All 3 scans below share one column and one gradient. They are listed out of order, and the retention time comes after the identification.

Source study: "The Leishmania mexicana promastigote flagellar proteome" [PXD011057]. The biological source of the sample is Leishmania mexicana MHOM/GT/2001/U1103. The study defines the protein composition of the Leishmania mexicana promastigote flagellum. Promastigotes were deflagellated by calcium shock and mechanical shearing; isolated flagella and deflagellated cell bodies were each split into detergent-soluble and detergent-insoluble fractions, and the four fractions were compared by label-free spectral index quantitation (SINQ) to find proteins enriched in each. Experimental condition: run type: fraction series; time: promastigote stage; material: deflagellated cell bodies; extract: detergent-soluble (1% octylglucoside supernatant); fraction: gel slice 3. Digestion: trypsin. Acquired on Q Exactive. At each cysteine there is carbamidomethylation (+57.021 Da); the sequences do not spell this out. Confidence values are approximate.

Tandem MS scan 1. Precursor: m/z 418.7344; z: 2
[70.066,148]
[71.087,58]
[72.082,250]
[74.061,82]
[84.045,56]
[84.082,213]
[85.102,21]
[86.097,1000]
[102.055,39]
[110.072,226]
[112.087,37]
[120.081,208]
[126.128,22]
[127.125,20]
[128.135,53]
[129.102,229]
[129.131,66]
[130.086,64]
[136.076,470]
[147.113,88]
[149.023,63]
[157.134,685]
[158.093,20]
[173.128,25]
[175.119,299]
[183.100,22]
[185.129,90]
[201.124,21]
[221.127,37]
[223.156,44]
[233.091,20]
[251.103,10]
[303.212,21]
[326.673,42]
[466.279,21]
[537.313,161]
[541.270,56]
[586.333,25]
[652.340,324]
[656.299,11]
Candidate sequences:
1) AIDAYKR 0.98
Marked peaks: imm(K-NH3) (84.082), imm(L/I) (86.097), imm(R-NH3) (112.087), imm(Y) (136.076), a(2) (157.134), y(1)-NH3 (158.093), y(1) (175.119), b(2) (185.129), y(2) (303.212), y(5)(2+) (326.673), y(3) (466.279), y(4) (537.313), y(5) (652.340)
Retention time: 20.5 min

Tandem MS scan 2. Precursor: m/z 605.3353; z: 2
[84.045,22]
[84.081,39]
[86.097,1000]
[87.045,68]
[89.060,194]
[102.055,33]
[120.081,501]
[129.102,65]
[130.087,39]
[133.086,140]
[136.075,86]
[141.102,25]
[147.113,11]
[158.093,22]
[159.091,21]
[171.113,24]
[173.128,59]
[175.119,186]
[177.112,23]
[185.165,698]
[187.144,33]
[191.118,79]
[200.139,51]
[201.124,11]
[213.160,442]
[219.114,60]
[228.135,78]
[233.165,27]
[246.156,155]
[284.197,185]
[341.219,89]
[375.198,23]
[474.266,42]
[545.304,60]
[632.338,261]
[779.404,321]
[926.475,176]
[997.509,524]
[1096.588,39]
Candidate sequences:
1) IVAFFSAVEAR 0.99
Marked peaks: imm(E-H2O) (84.045), imm(L/I) (86.097), imm(E) (102.055), imm(F) (120.081), y(1)-NH3 (158.093), int. VA (171.113), y(1) (175.119), a(2) (185.165), int. AF-CO (191.118), b(2) (213.160), int. AF (219.114), y(2) (246.156), b(3) (284.197), y(3) (375.198), y(4) (474.266), y(5) (545.304), y(6) (632.338), y(7) (779.404), y(8) (926.475), y(9) (997.509), y(10) (1096.588)
Retention time: 36.5 min

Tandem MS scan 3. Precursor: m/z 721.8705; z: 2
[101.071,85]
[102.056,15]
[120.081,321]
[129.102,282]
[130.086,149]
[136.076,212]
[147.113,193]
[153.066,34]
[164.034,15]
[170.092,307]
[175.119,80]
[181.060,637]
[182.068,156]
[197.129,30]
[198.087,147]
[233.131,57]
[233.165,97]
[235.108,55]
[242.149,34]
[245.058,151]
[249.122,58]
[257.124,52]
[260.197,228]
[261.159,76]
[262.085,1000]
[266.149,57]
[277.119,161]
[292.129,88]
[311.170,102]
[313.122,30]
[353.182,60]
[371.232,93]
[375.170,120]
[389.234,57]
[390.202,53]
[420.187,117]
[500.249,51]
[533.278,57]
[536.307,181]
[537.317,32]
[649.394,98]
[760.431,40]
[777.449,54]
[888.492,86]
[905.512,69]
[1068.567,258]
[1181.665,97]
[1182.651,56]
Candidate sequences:
1) NM[+15.9949]IYQQLFELK 0.99
Marked peaks: imm(Q) (101.071), imm(E) (102.056), imm(F) (120.081), y(1)-H2O (129.102), y(1)-NH3 (130.086), imm(Y) (136.076), y(1) (147.113), b(2)-CH4SO (198.087), int. LF-CO (233.165), int. QL (242.149), b(2)-NH3 (245.058), int. FE-CO (249.122), int. QQ (257.124), y(2) (260.197), int. LF (261.159), b(2) (262.085), int. FE (277.119), int. YQ (292.129), b(3)-CH4SO (311.170), y(3)-H2O (371.232), b(3) (375.170), y(3) (389.234), int. LFE (390.202), int. YQQ (420.187), y(4) (536.307), y(5) (649.394), y(6)-NH3 (760.431), y(6) (777.449), y(7)-NH3 (888.492), y(7) (905.512), y(8) (1068.567), y(9) (1181.665)
Retention time: 37.2 min